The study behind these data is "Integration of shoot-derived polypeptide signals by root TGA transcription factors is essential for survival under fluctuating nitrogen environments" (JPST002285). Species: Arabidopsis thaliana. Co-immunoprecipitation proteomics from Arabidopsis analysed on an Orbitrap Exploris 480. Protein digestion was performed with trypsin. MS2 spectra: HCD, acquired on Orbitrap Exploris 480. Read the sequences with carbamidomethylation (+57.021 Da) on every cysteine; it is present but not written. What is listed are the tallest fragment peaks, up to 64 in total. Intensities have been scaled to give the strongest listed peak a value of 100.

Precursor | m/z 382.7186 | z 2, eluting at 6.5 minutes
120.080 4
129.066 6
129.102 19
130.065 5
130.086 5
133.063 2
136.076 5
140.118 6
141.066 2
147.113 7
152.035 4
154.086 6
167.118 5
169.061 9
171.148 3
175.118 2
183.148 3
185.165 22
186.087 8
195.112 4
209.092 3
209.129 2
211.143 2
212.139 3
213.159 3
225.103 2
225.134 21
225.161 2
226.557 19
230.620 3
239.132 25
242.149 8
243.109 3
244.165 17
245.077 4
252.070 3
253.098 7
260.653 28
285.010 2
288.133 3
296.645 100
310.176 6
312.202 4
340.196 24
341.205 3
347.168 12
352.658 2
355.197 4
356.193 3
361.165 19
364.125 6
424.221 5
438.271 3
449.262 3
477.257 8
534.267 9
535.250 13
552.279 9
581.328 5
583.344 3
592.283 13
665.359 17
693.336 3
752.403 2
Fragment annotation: y1-H2O 129.102; b3 186.087; y1 147.113; y2 310.176; imm. Y 136.076; y1-NH3 130.086; b5 356.193; b4 243.109
Top candidate: GGAGIVYK - medium, 75% or GANVIYK - very low, 10% or other - very low, 15%